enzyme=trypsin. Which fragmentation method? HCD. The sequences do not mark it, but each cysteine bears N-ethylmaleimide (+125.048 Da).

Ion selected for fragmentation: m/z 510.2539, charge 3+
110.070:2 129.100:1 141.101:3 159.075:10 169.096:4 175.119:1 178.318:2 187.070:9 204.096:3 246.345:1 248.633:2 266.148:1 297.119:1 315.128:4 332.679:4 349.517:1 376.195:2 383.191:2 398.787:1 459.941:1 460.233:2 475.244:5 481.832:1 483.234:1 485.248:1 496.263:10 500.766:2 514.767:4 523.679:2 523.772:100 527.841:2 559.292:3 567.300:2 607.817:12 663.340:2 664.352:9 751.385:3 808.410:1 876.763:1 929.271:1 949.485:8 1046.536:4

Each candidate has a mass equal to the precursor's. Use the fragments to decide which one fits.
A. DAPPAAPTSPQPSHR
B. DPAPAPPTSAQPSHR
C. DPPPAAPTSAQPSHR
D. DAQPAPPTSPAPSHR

D. b and y ions matched: 5 for A, 3 for B, 3 for C and 16 for D.

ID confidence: 99%
Annotation:
y10++ 523.77
y12++ 607.82
a2 159.08
y4 496.26
y6 664.35
b2 187.07
y9 949.49
y9++ 475.24
y10-H2O++ 514.77
b3 315.13
y6++ 332.68
y10 1046.54
internal PA 169.10
y11++ 559.29
y7 751.39
internal PA-CO 141.10
immonium H 110.07
y4++ 248.63
y7++ 376.20
y5 567.30
internal PPTS 383.19
b3-H2O 297.12
internal PAP 266.15
y1 175.12